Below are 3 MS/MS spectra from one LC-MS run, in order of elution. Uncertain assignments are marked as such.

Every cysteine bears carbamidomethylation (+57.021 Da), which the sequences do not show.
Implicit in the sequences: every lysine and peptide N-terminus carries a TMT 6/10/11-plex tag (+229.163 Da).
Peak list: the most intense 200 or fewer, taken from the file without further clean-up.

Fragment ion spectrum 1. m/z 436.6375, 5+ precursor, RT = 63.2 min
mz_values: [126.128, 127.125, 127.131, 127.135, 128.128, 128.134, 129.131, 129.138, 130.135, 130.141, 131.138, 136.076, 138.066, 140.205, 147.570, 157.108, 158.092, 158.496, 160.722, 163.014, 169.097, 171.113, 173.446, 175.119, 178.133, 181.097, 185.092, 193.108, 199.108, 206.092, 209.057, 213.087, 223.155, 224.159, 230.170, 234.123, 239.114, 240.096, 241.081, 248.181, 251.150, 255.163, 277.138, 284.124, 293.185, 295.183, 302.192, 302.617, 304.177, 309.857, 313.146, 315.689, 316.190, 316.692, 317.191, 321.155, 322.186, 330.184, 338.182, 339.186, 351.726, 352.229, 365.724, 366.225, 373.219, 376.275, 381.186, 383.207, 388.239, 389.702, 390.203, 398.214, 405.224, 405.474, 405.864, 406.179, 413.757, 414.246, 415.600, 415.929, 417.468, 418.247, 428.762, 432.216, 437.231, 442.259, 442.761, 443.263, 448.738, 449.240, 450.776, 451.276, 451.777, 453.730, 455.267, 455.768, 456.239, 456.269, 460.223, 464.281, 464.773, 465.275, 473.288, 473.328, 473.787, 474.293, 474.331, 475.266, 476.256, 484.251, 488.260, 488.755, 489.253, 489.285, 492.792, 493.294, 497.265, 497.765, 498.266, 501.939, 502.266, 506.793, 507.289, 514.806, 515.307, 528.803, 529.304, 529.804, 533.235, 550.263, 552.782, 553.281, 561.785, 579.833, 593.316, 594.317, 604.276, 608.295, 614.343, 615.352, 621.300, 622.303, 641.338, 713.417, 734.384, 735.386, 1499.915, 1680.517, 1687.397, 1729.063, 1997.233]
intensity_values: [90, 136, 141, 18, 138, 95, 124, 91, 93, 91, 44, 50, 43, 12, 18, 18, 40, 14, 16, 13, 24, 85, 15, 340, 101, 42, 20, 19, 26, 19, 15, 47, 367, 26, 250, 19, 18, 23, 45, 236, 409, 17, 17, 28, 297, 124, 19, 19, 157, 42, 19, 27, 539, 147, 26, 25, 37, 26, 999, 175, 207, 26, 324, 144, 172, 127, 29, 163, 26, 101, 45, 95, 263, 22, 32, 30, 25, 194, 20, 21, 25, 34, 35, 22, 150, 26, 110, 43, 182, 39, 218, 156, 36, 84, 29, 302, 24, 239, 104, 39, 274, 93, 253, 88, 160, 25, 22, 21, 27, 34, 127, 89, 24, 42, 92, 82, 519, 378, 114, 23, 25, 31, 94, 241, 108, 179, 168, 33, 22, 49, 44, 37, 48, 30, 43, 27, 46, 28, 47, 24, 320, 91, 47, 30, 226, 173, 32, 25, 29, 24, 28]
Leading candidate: STGRVPTQEPTHREPTR at M+1
Confidence: 0.99
Could also be: none found
Ions assigned: 126.128 is reporter ion | 127.125 is reporter ion | 127.131 is reporter ion | 127.135 is reporter ion | 128.128 is reporter ion | 128.134 is reporter ion | 129.131 is reporter ion | 129.138 is reporter ion | 130.135 is reporter ion | 130.141 is reporter ion | 131.138 is reporter ion | 157.108 is y1-H2O | 158.092 is y1-NH3 | 175.119 is y1 | 230.170 is whole tag | 316.190 is b4^2 | 316.692 is b4^2+i | 317.191 is b4^2+2i | 365.724 is b5^2 | 366.225 is b5^2+i | 373.219 is y3 | 389.702 is y6-NH3^2 | 390.203 is y6-NH3^2+i | 398.214 is y6^2 | 414.246 is b6^2 | 418.247 is b2 | 448.738 is y7^2 | 449.240 is y7^2+i | 455.768 is b7-H2O^2 | 456.269 is b7-H2O^2+i | 464.773 is b7^2 | 465.275 is b7^2+i | 475.266 is b3 | 484.251 is y4-H2O | 488.260 is y8-H2O^2 | 488.755 is y8-NH3^2 | 489.253 is y8-NH3^2+i | 497.265 is y8^2 | 497.765 is y8^2+i | 498.266 is y8^2+2i | 502.266 is y4 | 528.803 is b8^2 | 529.304 is b8^2+i | 529.804 is b8^2+2i | 552.782 is y9-H2O^2 | 553.281 is y9-H2O^2+i | 561.785 is y9^2 | 614.343 is b4-NH3 | 615.352 is b4-NH3+i | 641.338 is y5-NH3 | 713.417 is b5-NH3

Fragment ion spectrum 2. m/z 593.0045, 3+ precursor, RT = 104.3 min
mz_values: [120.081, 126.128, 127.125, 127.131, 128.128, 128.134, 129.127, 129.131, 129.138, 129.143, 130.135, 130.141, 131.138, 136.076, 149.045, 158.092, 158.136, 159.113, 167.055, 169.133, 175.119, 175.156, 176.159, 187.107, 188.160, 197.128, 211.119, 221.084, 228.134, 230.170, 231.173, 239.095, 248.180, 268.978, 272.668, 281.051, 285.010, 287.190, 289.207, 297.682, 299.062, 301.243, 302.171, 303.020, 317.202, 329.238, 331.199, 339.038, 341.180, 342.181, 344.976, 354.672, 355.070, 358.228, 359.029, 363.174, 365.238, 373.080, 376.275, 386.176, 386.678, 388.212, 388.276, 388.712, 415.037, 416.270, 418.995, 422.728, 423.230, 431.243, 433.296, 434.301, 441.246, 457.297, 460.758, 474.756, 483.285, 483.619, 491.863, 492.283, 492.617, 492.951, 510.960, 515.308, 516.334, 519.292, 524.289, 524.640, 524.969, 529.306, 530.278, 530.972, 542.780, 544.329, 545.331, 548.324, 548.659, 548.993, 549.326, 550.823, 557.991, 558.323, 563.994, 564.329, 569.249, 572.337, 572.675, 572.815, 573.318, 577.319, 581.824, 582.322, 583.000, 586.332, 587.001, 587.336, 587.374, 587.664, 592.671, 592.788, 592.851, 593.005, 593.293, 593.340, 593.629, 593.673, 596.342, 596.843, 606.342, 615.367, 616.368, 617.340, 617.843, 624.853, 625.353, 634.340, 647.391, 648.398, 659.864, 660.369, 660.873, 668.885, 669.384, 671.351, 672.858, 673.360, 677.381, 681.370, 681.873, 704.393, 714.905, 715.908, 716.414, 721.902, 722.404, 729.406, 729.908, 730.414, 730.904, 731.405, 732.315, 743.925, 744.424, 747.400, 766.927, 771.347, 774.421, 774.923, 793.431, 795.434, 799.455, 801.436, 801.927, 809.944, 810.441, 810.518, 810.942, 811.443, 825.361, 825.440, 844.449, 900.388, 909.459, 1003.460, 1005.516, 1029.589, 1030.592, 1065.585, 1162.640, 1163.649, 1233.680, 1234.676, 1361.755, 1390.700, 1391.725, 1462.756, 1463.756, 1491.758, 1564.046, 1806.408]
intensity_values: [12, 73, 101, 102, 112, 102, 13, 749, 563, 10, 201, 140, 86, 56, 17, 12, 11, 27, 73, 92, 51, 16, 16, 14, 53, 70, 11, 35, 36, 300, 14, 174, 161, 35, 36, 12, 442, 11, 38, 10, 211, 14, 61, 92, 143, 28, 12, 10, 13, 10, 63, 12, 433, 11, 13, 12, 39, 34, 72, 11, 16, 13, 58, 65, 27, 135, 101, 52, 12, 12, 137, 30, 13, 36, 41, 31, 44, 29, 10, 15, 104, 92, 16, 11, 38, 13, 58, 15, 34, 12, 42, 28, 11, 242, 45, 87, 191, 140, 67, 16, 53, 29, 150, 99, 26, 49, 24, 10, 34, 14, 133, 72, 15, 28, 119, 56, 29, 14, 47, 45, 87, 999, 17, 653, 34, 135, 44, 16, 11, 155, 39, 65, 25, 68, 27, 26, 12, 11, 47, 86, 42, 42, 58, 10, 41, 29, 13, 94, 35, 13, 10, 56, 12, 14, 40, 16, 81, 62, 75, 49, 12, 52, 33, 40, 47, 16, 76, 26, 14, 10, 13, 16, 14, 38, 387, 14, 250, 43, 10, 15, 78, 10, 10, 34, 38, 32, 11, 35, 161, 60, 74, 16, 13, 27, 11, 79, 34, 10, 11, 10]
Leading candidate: not identified

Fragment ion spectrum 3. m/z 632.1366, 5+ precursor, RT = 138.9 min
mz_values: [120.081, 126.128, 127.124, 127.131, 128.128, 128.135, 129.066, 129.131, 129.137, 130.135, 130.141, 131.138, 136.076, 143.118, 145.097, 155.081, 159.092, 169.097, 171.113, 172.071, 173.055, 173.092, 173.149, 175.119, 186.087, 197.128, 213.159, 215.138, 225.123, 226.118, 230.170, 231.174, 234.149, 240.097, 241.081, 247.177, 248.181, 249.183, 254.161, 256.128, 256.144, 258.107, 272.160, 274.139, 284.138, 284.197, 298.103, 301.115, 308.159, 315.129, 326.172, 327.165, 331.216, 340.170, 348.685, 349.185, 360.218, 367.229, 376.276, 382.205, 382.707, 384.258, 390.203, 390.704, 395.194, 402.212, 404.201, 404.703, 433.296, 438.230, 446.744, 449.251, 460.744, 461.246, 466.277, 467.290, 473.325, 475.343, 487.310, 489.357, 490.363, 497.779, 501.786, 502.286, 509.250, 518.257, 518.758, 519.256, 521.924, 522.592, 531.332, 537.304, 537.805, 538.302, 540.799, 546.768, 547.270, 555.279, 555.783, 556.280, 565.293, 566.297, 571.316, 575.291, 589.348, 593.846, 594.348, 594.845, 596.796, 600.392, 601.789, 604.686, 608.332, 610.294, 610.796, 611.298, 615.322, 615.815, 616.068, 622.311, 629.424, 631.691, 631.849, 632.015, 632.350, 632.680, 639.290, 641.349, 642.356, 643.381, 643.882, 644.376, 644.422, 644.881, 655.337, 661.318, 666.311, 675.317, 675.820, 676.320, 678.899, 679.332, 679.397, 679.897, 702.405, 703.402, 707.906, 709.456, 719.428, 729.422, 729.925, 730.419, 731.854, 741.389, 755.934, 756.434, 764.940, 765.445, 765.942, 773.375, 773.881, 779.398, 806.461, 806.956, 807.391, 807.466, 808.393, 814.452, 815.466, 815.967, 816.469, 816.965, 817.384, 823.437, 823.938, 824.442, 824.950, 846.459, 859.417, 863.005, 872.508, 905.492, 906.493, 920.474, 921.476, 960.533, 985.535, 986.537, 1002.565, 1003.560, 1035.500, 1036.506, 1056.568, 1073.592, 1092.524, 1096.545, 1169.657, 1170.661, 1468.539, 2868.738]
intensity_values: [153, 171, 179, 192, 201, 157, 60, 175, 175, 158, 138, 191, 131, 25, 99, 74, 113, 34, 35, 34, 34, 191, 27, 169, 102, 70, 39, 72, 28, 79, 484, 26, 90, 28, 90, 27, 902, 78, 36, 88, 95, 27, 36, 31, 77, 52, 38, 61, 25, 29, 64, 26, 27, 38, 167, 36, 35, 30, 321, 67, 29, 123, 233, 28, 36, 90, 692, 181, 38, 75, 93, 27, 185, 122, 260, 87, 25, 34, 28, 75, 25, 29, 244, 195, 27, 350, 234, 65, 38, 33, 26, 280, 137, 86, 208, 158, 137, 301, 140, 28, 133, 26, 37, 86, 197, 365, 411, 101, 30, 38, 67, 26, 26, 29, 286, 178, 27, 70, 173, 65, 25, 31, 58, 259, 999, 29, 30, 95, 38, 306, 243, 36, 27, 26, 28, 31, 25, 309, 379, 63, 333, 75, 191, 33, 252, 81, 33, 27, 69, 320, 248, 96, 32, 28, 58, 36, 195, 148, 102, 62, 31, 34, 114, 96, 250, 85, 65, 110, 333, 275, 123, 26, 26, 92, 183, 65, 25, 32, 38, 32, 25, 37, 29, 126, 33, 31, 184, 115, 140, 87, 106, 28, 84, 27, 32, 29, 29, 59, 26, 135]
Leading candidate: HM(ox)DGGQIDGQEITATAVLAPWPRPPPR at M+1
Confidence: 0.85
Could also be: none found
Ions assigned: 126.128 is reporter ion | 127.124 is reporter ion | 127.131 is reporter ion | 128.128 is reporter ion | 128.135 is reporter ion | 129.131 is reporter ion | 129.137 is reporter ion | 130.135 is reporter ion | 130.141 is reporter ion | 131.138 is reporter ion | 159.092 is W immonium | 175.119 is y1 | 230.170 is whole tag | 231.174 is whole tag+i | 254.161 is y2-H2O | 256.128 is internal-TAT-H2O | 272.160 is internal-TAV | 274.139 is internal-TAT | 284.197 is internal-AVL | 301.115 is internal-DGQ | 315.129 is internal-GQE | 360.218 is y6^2 | 367.229 is b1 | 449.251 is y4-NH3 | 466.277 is y4 | 501.786 is y8^2 | 502.286 is y8^2+i | 537.304 is y9^2 | 537.805 is y9^2+i | 565.293 is b3-CH4SO | 566.297 is b3-CH4SO+i | 593.846 is y10^2 | 594.348 is y10^2+i | 594.845 is y10^2+2i | 622.311 is b4-CH4SO | 643.381 is y11^2 | 643.882 is y11^2+i | 678.899 is y12^2 | 679.332 is b5-CH4SO | 679.397 is y12^2+i | 679.897 is y12^2+2i | 702.405 is y6-NH3 | 703.402 is y6-NH3+i | 719.428 is y6 | 729.422 is y13^2 | 729.925 is y13^2+i | 755.934 is y14-H2O^2 | 756.434 is y14-H2O^2+i | 764.940 is y14^2 | 765.445 is y14^2+i | 765.942 is y14^2+2i | 806.461 is y15-H2O^2 | 806.956 is y15-H2O^2+i | 807.391 is b6-CH4SO | 808.393 is b6-CH4SO+i | 815.466 is y15^2 | 815.967 is y15^2+i | 816.469 is y15^2+2i | 816.965 is y15^2+3i | 863.005 is y16-H2O^2 | 920.474 is b7-CH4SO | 921.476 is b7-CH4SO+i | 985.535 is y8-NH3 | 986.537 is y8-NH3+i | 1002.565 is y8 | 1003.560 is y8+i | 1035.500 is b8-CH4SO | 1036.506 is b8-CH4SO+i | 1056.568 is y9-NH3 | 1073.592 is y9 | 1092.524 is b9-CH4SO | 1169.657 is y10-NH3 | 1170.661 is y10-NH3+i

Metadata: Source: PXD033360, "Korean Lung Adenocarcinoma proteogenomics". Origin (species): Homo sapiens. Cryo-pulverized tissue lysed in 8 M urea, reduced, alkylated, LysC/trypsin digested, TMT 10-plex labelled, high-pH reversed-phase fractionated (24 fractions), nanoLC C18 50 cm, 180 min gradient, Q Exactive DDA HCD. Sample conditions: material: lung tissue; clinical group: never-smoker lung adenocarcinoma without EGFR or ALK alteration; extract: tryptic peptides, high-pH reversed-phase fraction, global proteome; fraction: 19. Digest: trypsin. Run on Q Exactive, fragmented with HCD.